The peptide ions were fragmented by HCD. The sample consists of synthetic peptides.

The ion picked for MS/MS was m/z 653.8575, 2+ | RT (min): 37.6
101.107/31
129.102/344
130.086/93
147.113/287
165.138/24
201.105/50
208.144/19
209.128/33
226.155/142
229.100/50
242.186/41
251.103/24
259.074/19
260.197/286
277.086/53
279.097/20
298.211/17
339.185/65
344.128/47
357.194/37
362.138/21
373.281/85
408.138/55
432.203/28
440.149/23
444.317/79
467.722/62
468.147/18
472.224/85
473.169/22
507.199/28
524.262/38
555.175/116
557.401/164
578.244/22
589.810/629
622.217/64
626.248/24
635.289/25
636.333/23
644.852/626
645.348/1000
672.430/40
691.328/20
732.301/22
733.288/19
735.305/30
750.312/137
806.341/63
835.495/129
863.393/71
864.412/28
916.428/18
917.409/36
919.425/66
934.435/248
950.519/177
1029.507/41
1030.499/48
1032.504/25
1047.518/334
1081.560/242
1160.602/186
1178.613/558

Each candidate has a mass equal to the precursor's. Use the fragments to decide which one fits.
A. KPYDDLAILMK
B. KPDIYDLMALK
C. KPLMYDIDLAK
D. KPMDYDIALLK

Final answer: D, KPMDYDIALLK.

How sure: 99%
Identified fragments: a1 101.107; y1-18 129.102; y1-17 130.086; y1 147.113; int PM-28 201.105; b2-18 208.144; b2-17 209.128; b2 226.155; int PM 229.100; y2-18 242.186; int DY-28 251.103; y2 260.197; int DY 279.097; int IAL 298.211; b3-18 339.185; int PMD 344.128; b3 357.194; y3 373.281; b7^2+ 432.203; y4 444.317; b8^2+ 467.722; b4 472.224; b9^2+ 524.262; y5 557.401; y10^2+ 589.810; int PMDYD 622.217; b5 635.289; parent-18^2+ 644.852; parent-17^2+ 645.348; y6 672.430; b6-18 732.301; b6-17 733.288; int PMDYDI 735.305; b6 750.312; y7 835.495; b7 863.393; b8-18 916.428; b8-17 917.409; b8 934.435; y8 950.519; b9-18 1029.507; b9-17 1030.499; b9 1047.518; y9 1081.560; b10 1160.602; y10 1178.613